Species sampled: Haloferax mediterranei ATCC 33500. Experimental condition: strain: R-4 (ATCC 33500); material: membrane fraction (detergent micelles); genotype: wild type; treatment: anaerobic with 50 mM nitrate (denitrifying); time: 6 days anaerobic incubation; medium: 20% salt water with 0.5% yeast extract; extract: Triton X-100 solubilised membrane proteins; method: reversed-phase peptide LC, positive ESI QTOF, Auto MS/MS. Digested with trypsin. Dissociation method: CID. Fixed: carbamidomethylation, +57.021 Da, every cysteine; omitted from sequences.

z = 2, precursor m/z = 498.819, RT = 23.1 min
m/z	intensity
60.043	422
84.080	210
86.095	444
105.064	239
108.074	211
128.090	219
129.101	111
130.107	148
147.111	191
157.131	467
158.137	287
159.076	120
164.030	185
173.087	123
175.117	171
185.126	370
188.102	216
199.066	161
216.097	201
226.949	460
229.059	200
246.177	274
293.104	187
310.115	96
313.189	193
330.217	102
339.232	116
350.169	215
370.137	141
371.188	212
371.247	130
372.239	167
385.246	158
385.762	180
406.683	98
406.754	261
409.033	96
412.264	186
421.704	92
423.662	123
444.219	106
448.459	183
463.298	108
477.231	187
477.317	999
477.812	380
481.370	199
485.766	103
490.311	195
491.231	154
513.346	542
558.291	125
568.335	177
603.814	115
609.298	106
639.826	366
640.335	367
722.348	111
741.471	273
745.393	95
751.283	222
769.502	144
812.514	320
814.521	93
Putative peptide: AIAGK(carb)PLKR
How sure: 75%
Measured neutral mass: 995.623 Da
Peak annotations: y1+ = 175.117, y4+ = 513.346, y6+ = 741.471, y6++ = 371.247, y7+ = 812.514, y7++ = 406.754, y8++ = 463.298, b2+ = 185.126, b4+ = 313.189, a2+ = 157.131, precursor-NH3++ = 490.311, imm K-NH3 = 84.080, imm L/I = 86.095